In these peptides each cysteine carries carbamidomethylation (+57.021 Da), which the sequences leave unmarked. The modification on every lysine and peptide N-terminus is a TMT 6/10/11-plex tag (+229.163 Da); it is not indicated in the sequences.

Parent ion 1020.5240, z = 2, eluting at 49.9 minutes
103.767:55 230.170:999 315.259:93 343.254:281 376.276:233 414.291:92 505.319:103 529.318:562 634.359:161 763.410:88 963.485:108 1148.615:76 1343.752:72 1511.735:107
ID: LADFSSNLAEEEEK (prob. 50%); alternatively IADFSSNLAEEEEK (prob. 50%)
The I/L forms fit the peaks equally well.
Precursor neutral mass: 2039.033 Da
Peak annotations (top candidate): 230.170 [whole tag] | 315.259 [a1] | 343.254 [b1] | 376.276 [y1] | 414.291 [b2] | 505.319 [y2] | 529.318 [b3] | 634.359 [y3] | 763.410 [b5] | 963.485 [y6] | 1148.615 [b9] | 1511.735 [y11]

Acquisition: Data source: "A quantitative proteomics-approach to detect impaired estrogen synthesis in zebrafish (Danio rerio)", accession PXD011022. This sample is of Danio rerio origin. Experimental condition: material: testis; time: 21 days exposure. The proteins underwent trypsin digestion. What were the spectra measured on? Q Exactive.